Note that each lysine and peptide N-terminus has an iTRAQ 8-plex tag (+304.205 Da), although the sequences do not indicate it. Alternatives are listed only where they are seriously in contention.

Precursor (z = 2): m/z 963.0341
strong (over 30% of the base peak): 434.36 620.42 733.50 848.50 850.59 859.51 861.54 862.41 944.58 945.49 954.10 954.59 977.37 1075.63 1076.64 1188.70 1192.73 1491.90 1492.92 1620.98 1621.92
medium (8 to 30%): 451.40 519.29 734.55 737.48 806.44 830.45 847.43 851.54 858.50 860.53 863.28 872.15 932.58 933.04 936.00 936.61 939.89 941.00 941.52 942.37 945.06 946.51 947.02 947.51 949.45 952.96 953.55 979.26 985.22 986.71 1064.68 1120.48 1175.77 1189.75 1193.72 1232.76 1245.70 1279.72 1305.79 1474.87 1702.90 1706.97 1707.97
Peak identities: 451.40 y(1) | 737.48 y(4) | 850.59 y(5) | 1064.68 y(7) | 1192.73 y(8) | 1305.79 y(9) | 1491.90 y(10) | 434.36 b(1) | 620.42 b(2) | 733.50 b(3) | 861.54 b(4) | 1075.63 b(6) | 1188.70 b(7) | 1245.70 b(8) | 1474.87 b(10) | 1175.77 y(8)-17 | 932.58 a(5) | 954.10 precursor-18^2 | 734.55 b(3) 13C | 851.54 y(5) 13C | 1076.64 b(6) 13C | 1189.75 b(7) 13C | 1193.72 y(8) 13C | 1492.92 y(10) 13C
Top candidate: EWLQVDLGTQK
Assignment confidence: high
Mods: only the fixed ones | Elemental formula: C73[13C]14H141N21[15N]2O25 | Mass error: -17.8 ppm | Intensity explained: 46% | Bonds covered: 8 of 10 | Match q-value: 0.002 | Protein's organism: Rattus norvegicus | Neutral mass: 1924.054 Da

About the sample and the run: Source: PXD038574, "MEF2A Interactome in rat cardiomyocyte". organism=Rattus norvegicus. Sample details: strain: Sprague Dawley; material: primary neonatal cardiomyocytes; treatment: anti-Flag immunoprecipitation; medium: DMEM/F12 with 10% fetal bovine serum; mixed conditions: 3 Flag-MEF2A transfected and 3 non-transfected control IPs. Proteolysis: trypsin. Note that the data were acquired on Orbitrap Fusion with CID fragmentation. MS2 resolution: low (0.5 m/z tolerance).